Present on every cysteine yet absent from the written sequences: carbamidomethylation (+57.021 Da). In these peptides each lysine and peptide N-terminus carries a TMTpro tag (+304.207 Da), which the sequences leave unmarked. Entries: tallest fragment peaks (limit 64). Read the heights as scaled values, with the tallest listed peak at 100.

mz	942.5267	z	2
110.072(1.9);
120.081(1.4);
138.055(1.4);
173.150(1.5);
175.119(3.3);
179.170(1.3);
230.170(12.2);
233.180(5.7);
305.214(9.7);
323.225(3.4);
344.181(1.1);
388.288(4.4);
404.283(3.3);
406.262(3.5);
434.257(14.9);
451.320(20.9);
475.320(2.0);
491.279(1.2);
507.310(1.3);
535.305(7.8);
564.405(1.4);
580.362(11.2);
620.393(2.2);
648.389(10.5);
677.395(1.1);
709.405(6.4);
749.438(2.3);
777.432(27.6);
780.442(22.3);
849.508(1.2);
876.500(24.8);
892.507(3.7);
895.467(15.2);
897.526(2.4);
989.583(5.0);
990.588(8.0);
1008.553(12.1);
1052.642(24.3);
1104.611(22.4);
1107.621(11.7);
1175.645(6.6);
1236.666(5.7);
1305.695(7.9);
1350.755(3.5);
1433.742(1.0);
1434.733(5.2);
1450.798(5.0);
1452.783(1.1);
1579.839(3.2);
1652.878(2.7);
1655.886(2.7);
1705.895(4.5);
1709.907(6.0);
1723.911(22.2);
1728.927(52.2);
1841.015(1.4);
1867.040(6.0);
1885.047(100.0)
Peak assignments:
y1 +K 451.320
y2 +E 580.362
y3 +E 709.405
y4 +A 780.442
y5 +D 895.467
y6 +I 1008.553
y7 +V 1107.621
y8 +E 1236.666
y10 +TL 1450.798
b1 +E 434.257
b2 +T 535.305
b3 +L 648.389
b4 +E 777.432
b5 +V 876.500
b6 +I 989.583
b7 +D 1104.611
b8 +A 1175.645
b10 +EE 1433.742
a1 406.262
a2 507.310
a3 620.393
a4 749.438
TLE internal 344.181
whole tag 305.214
Call: ETLEVIDAEEK, 0.99
Modified residues: only the fixed ones
Elemental formula: C70[13C]14H140N14[15N]4O29
Calculated mass: 1883.0385 Da
Explained intensity: 45%
Bond coverage: 10 of 10
Neutral mass: 1883.039 Da

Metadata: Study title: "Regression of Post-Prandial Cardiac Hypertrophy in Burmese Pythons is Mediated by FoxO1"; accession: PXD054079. This sample is of Python bivittatus origin. Sample details: material: heart ventricle tissue; mixed: pooled feeding timepoints (TMT multiplex). Cleavage enzyme: trypsin. Run on Q Exactive HF-X. Peaks come from MaxQuant's processed lists, in which most multiply charged fragments are given as 1+.